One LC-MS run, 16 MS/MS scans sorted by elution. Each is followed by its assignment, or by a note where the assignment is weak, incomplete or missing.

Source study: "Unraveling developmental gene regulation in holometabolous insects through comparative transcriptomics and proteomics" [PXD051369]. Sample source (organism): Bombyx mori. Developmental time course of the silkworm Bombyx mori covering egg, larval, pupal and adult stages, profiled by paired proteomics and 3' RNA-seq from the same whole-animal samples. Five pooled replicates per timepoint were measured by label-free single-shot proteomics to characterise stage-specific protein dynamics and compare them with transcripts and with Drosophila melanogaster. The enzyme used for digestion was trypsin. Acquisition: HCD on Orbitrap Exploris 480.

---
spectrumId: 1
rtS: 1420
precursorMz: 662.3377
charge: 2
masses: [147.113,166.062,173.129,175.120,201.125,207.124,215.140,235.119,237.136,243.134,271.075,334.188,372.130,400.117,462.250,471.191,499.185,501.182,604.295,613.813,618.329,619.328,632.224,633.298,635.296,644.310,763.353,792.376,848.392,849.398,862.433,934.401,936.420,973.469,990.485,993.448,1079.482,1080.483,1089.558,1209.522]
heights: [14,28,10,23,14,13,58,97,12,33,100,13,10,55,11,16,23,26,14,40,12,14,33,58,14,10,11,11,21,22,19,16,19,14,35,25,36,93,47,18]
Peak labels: y1 +K at 147.113; y6 at 635.296; y7 +Q at 763.353; y8 +V at 862.433; y9 +Q at 990.485; y10 +V at 1089.558; y11(2+) +H at 613.813; b2 +PH at 235.119; b3 +V at 334.188; b4 +Q at 462.250; y9-17 at 973.469; a2 at 207.124
Proposed sequence: PHVQVQTSQGDK
Est. probability: 0.99
Mods: none
Formula: C55H90N18O20
Monoisotopic mass: 1322.6579 Da
Share of listed intensity explained: 29%
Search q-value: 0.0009
Stretches of unproven order: T7-D11

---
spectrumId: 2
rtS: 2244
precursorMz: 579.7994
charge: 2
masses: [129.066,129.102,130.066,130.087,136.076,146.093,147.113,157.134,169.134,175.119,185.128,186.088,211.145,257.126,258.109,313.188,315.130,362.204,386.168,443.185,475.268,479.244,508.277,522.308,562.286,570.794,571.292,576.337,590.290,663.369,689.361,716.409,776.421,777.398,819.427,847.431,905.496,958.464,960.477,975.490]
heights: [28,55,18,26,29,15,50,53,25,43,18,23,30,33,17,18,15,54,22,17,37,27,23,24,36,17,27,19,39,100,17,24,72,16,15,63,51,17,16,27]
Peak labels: y1 +R at 175.119; y7 at 716.409; y9 +ED at 960.477; b3 +(ac)-RED at 443.185; p-18(2+) at 570.794; p-17(2+) at 571.292
Proposed sequence: (ac)-REDGQLSVGR
Est. probability: 0.25
Close rivals: something unlisted, probability 0.75

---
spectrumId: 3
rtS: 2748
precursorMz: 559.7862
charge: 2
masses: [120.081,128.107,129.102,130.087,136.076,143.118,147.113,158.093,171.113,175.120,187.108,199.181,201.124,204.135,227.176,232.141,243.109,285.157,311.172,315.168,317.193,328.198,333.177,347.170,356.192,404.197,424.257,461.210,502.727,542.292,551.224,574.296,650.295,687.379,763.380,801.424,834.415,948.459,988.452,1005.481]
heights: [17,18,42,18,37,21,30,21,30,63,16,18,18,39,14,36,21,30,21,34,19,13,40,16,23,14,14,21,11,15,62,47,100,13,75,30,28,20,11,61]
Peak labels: y1 +R at 175.120; y4 +SC(cam)E at 551.224; y5 +V at 650.295; y6 +L at 763.380; y7 +A at 834.415; y8 +N at 948.459; y9 +G at 1005.481; b2 +IG at 171.113; b3 +N at 285.157; b4 +A at 356.192; y1-17 at 158.093; y9-17 at 988.452; a2 at 143.118; a4 at 328.198; int. VS at 187.108; int. GNA at 243.109
Proposed sequence: IGNALVSC(cam)ER
Est. probability: 0.99
Mods: carbamidomethylation on C8
Formula: C45H79N15O16S
Monoisotopic mass: 1117.5550 Da
Share of listed intensity explained: 51%
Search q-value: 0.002
Protein's organism: Bombyx mori
Stretches of unproven order: S7-E9

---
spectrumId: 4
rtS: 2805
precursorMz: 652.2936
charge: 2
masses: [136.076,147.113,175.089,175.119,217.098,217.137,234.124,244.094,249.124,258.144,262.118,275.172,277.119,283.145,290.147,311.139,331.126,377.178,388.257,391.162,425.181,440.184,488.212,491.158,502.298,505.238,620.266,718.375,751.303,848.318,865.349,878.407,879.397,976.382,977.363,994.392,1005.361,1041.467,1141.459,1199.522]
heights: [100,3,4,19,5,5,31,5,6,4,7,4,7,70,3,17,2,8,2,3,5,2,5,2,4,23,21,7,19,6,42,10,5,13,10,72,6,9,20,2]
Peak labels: y1 +K at 147.113; y2 +Q at 275.172; y3 +I at 388.257; y4 +N at 502.298; y6 +SE at 718.375; y7 +C(cam) at 878.407; y8 +Y at 1041.467; b2 +NF at 262.118; b3 +Y at 425.181; y2-17 at 258.144; a2 at 234.124; int. SEN at 331.126; int. C(cam)SEN at 491.158; immonium Y at 136.076
Proposed sequence: NFYC(cam)SENIQK via the M+1 peak
Est. probability: 0.95
Mods: carbamidomethylation on C4
Formula: C56H83N15O19S
Monoisotopic mass: 1301.5710 Da
Share of listed intensity explained: 32%
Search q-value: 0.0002
Stretches of unproven order: N1-F2, S5-E6

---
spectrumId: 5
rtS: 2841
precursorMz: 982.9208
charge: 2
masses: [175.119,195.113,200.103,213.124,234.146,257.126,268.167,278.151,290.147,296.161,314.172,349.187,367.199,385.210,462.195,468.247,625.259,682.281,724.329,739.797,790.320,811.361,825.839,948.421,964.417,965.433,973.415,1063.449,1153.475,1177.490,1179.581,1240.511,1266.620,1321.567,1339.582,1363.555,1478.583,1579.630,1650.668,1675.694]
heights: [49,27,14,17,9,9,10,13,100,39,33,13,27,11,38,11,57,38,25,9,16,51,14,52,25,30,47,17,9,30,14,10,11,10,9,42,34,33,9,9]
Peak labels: y1 +R at 175.119; y2 +D at 290.147; y4 +GD at 462.195; y5 +Y at 625.259; y6 +V at 724.329; y7 +S at 811.361; y8 +H at 948.421; y9 +D at 1063.449; y10 +N at 1177.490; y12 +GE at 1363.555; y12(2+) at 682.281; y13 +D at 1478.583; y13(2+) at 739.797; y14 +T at 1579.630; y14(2+) at 790.320; y15 +A at 1650.668; y15(2+) at 825.839; b16 at 1675.694
Proposed sequence: (carb)-LGTATDGENDHSVYGDDR
Est. probability: 0.70
Close rivals: something unlisted, probability 0.30

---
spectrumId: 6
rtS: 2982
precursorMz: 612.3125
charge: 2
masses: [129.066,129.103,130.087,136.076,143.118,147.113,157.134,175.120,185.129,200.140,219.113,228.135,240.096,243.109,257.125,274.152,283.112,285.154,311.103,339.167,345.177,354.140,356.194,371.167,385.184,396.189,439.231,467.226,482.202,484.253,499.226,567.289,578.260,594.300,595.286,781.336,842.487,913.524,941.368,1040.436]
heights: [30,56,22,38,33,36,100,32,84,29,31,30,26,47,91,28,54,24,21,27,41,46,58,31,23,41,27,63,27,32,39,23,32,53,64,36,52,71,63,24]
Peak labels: y1 +R at 175.120; y7 at 842.487; y8 +A at 913.524; b2 +M(ox)Y at 311.103; a2 at 283.112; immonium Y at 136.076
Proposed sequence: M(ox)YANQQLLAR
Est. probability: 0.50
Close rivals: something unlisted, probability 0.50

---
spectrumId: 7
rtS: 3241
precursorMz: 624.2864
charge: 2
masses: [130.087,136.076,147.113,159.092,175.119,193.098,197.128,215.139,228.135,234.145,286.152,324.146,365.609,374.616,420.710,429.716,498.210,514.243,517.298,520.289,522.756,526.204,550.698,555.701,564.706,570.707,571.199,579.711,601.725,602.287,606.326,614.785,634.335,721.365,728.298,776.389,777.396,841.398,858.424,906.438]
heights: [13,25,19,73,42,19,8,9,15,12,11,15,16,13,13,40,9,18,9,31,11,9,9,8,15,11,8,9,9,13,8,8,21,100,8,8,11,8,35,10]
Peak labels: y1 +R at 175.119; y4 +PFT at 520.289; y5 +N at 634.335; y6 +S at 721.365; y7 +H at 858.424; y7(2+) at 429.716; y8(2+) +W at 522.756; b4 at 526.204; y7-17 at 841.398; y7-18(2+) at 420.710; y8-17(2+) at 514.243; a4 at 498.210; p-18(2+) at 614.785; int. WH at 324.146; immonium W at 159.092
Proposed sequence: SDWHSNPFTR via the M+1 peak
Est. probability: 0.99
Mods: none
Formula: C55H75N17O17
Monoisotopic mass: 1245.5527 Da
Share of listed intensity explained: 60%
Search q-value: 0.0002
Stretches of unproven order: S1-D2, P7-T9

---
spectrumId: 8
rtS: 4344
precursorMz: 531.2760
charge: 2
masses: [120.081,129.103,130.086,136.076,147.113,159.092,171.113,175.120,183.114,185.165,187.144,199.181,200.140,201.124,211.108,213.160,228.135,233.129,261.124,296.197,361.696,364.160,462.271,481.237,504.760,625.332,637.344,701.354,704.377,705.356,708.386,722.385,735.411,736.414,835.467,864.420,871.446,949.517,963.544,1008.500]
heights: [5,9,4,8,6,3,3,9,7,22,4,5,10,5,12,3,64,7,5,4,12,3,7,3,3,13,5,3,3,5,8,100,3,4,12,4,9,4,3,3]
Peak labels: y1 +K at 147.113; y5 at 701.354; y6 +Y at 864.420; y7(2+) +P at 481.237; y1-18 at 129.103; y1-17 at 130.086; immonium Y at 136.076
Proposed sequence: VPYLDYYK via the M+1 peak
Est. probability: 0.85
Close rivals: something unlisted, probability 0.15
Mods: none
Formula: C53H73N9O14
Monoisotopic mass: 1059.5277 Da
Share of listed intensity explained: 9%
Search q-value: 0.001
Stretches of unproven order: L4-Y7

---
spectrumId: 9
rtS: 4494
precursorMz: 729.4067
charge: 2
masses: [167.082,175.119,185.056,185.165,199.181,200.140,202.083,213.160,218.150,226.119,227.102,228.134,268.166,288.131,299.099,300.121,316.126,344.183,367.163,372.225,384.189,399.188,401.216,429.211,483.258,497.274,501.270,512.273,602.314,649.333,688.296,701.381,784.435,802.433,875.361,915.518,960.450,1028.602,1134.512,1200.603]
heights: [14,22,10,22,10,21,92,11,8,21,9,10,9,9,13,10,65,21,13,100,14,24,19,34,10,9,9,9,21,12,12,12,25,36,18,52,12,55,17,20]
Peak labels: y3 +PQK at 372.225; y4 +E at 501.270; y5 +T at 602.314; y6 +V at 701.381; y7 +T at 802.433; y8 +I at 915.518; y9 +I at 1028.602; b2 +SN at 202.083; b3 +N at 316.126; b4 +I at 429.211; y4-18 at 483.258; b2-17 at 185.056; b3-17 at 299.099; a3 at 288.131; a4 at 401.216; int. NI-28 at 200.140; int. PQ at 226.119; int. EP at 227.102; int. NI at 228.134
Proposed sequence: SNNIIITVTEPQK via the M+1 peak
Est. probability: 0.99
Mods: none
Formula: C63H109N17O22
Monoisotopic mass: 1455.7933 Da
Share of listed intensity explained: 66%
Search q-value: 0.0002
Protein's organism: Bombyx mori
Stretches of unproven order: S1-N2, P11-K13

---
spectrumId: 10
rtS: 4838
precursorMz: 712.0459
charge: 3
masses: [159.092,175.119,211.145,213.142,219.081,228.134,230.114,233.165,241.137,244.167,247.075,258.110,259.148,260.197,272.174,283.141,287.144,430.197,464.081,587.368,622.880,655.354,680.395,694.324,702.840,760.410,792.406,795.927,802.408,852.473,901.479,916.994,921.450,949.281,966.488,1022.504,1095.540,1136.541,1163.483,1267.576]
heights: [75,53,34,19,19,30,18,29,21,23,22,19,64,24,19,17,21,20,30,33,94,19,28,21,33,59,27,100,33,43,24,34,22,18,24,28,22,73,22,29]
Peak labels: y1 +R at 175.119; y2 +P at 272.174; y10(2+) at 587.368; y11(2+) +A at 622.880; y12(2+) +D at 680.395; y13(2+) +C(cam) at 760.410; y14(2+) +A at 795.927; y15(2+) +L at 852.473; y16(2+) +E at 916.994; b4 at 430.197; b3-18 at 283.141
Proposed sequence: ATQELAC(cam)DAPIEVPRPLPR via the M+1 peak
Est. probability: 0.99
Mods: carbamidomethylation on C7
Formula: C92H153N27O29S
Monoisotopic mass: 2132.1048 Da
Share of listed intensity explained: 37%
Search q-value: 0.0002
Stretches of unproven order: A1-Q3, P10-L17

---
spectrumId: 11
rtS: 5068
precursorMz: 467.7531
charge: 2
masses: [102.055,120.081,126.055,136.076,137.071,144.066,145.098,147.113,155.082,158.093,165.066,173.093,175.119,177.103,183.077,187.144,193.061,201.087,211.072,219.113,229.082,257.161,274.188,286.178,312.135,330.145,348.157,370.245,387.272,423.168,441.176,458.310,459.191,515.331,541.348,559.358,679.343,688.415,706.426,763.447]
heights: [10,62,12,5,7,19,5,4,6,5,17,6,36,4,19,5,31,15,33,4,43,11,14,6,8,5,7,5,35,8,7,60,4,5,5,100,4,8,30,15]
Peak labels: y1 +R at 175.119; y2 +V at 274.188; y3 +L at 387.272; y4 +A at 458.310; y5 +T at 559.358; y6 +F at 706.426; y7 +G at 763.447; b2 +(ac)-EG at 229.082; y1-17 at 158.093; y2-17 at 257.161; y3-17 at 370.245; y5-18 at 541.348; y6-18 at 688.415; b2-18 at 211.072; b4-18 at 459.191; a1 at 144.066; a2 at 201.087; a3 at 348.157; int. TA-28 at 145.098; int. TA-18 at 155.082; int. TA at 173.093; int. TAL at 286.178; immonium E at 102.055; immonium F at 120.081
Proposed sequence: (ac)-EGFTALVR
Est. probability: 0.90
Mods: acetylation on the N-terminus
Formula: C42H67N11O13
Monoisotopic mass: 933.4920 Da
Share of listed intensity explained: 79%
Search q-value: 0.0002
Stretches of unproven order: none

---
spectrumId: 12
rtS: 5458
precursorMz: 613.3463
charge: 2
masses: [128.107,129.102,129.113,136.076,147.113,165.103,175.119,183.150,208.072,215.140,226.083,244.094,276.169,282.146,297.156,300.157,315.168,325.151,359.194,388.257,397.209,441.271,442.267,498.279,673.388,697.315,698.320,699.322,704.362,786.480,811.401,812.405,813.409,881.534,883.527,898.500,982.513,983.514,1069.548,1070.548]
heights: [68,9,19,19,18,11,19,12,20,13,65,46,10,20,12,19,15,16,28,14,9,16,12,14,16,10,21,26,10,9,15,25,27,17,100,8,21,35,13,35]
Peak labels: y1 +K at 147.113; y4 +AGL at 388.257; y7 +GEV at 673.388; y8 +L at 786.480; y9 +P at 883.527; y9(2+) at 442.267; b2 +(ac)-NS at 244.094; y1-18 at 129.102; b2-18 at 226.083; b3-18 at 325.151; a3 at 315.168; int. LGE-18 at 282.146; int. LGE at 300.157; int. PLGE at 397.209
Proposed sequence: (ac)-NSVPLGEVAGLK
Est. probability: 0.80
Close rivals: something unlisted, probability 0.20

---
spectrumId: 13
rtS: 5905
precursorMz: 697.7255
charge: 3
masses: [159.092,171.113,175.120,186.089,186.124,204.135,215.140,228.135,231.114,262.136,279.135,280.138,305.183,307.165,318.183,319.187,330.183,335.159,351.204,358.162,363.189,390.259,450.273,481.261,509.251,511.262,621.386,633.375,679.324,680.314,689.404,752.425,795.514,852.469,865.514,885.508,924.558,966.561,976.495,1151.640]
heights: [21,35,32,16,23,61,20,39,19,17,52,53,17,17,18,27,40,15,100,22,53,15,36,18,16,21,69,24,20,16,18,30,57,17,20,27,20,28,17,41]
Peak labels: y1 +R at 175.120; y5 at 621.386; y6 +M at 752.425; y7 +L at 865.514; y8 +T at 966.561; y10 +GQ at 1151.640; b2 +AV at 171.113; b3 +G at 228.135
Proposed sequence: AVGLANVGTGVGQTLMPHLVR via the M+1 peak
Est. probability: 0.90
Mods: none
Formula: C91H156N28O26S
Monoisotopic mass: 2089.1466 Da
Share of listed intensity explained: 24%
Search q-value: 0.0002
Protein's organism: Bombyx mori
Stretches of unproven order: A1-V2, L4-V11, G12-Q13, P17-V20

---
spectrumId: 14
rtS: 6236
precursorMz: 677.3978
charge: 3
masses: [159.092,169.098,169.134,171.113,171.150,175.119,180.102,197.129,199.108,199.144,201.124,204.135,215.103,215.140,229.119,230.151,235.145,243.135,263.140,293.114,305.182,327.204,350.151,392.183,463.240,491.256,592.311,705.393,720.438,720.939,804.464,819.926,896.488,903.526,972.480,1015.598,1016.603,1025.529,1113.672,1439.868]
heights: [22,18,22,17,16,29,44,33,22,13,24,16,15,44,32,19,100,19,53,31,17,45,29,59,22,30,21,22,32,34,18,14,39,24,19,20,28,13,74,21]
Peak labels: y2 +GK at 204.135; y3 +T at 305.182; y5 +TW at 592.311; y6 +L at 705.393; y7 +V at 804.464; y8 +V at 903.526; y10 +PI at 1113.672; y13 +PTK at 1439.868; y13(2+) at 720.438; b2 +VY at 263.140; b3 +E at 392.183; b4 +V at 491.256; a2 at 235.145; int. VP-28 at 169.134; int. PT-28 at 171.113; int. VV-28 at 171.150; int. VP at 197.129; int. PT at 199.108; int. VV at 199.144; int. EV-28 at 201.124; int. LT at 215.140; int. EV at 229.119; int. TK at 230.151; int. YE at 293.114; int. PTK at 327.204; immonium W at 159.092; y13(2+) iso1 at 720.939
Proposed sequence: VYEVVPTKPIVVLTWTGK via the M+1 peak
Est. probability: 0.99
Mods: none
Formula: C98H157N21O25
Monoisotopic mass: 2028.1659 Da
Share of listed intensity explained: 74%
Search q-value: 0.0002
Stretches of unproven order: V1-Y2, P6-K8, P9-I10, T14-W15, G17-K18

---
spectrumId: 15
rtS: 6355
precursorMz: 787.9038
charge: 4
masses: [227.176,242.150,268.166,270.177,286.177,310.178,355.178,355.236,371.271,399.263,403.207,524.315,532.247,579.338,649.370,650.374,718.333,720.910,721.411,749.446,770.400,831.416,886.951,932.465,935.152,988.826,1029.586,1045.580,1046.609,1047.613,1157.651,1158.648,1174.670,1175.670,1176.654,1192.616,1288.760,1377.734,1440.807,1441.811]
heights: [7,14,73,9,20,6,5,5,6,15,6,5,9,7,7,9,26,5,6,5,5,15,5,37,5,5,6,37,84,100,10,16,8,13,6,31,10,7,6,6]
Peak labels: y3 +NNR at 403.207; y4 +E at 532.247; y5 +W at 718.333; y6 +L at 831.416; y7 +T at 932.465; y9 +FI at 1192.616; y10 +K(cam) at 1377.734; y24(3+) at 988.826
Proposed sequence: IAYGDGVDKHTELVSWK(cam)FITLWENNR
Est. probability: 0.15
Close rivals: (cam)-IAYGDGVDKHTELVSWKFITLWENNR, probability 0.15; something unlisted, probability 0.70

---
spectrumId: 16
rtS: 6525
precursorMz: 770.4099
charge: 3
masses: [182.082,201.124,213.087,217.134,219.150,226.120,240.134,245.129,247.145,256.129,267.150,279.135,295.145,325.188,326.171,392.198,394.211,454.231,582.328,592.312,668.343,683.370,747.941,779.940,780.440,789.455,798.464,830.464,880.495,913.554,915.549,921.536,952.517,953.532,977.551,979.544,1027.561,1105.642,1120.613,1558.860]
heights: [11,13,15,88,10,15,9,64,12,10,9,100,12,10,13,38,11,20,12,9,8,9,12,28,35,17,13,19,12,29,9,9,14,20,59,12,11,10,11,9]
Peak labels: y5 at 668.343; y7 +VL at 880.495; y8 +P at 977.551; y9 +K at 1105.642; y13 at 1558.860; y13(2+) at 779.940; y14(2+) +T at 830.464; y16(2+) +FV at 953.532; b3 +SAP at 256.129; y8-64 at 913.554; y13-64(2+) at 747.941; y14-64(2+) at 798.464; y16-64(2+) at 921.536; int. PDL at 326.171; int. PFF at 392.198; int. FFV at 394.211; int. PDLQ at 454.231; int. PDLQK at 582.328; int. PFFVT at 592.312; y13(2+) iso1 at 780.440
Proposed sequence: SAPFFVTPDLQKPVLFM(ox)NIK via the M+1 peak
Est. probability: 0.70
Close rivals: something unlisted, probability 0.30